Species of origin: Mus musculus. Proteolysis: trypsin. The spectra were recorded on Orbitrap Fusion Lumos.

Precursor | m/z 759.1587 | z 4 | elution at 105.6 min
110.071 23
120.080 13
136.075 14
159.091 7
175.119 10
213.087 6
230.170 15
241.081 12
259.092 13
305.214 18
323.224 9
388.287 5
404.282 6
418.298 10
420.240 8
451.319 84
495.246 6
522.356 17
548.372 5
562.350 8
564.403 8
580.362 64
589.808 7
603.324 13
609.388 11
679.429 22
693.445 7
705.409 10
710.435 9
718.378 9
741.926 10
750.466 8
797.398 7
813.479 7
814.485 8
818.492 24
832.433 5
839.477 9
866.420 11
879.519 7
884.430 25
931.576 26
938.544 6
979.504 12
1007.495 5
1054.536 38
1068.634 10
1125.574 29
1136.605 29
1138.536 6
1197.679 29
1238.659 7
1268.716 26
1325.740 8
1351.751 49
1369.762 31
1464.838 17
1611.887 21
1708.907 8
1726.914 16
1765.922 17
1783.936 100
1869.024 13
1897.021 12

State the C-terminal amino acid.
Lysine (K).

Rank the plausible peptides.
[TMTpro]-DATLLIHEATLEDGLEEEAVEK[TMTpro] - secure

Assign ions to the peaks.
110.07 Imm-H, 241.08 EE-H2O internal, 259.09 EE internal, 305.21 tag ion, 420.24 b_1, 451.32 y_1, 562.35 y_2-H2O, 580.36 y_2, 679.43 y_3, 705.41 b_4, 741.93 b_11++, 750.47 y_4, 818.49 b_5, 931.58 b_6, 1068.63 b_7, 1197.68 b_8, 1268.72 b_9, 1351.75 b_10-H2O, 1369.76 b_10, 1464.84 b_11-H2O, 1611.89 b_12, 1708.91 b_13-H2O, 1726.91 b_13, 1783.94 b_14, 1869.02 a_15, 1897.02 b_15
Likely interfering peptide: [TMTpro]-EYAESIGAIVVETSAK[TMTpro] [z=3] - 522.36 y_2, 609.39 y_3, 710.44 y_4, 797.40 b_4, 839.48 y_5, 884.43 b_5, 938.54 y_6, 1054.54 b_7, 1125.57 b_8, 1238.66 b_9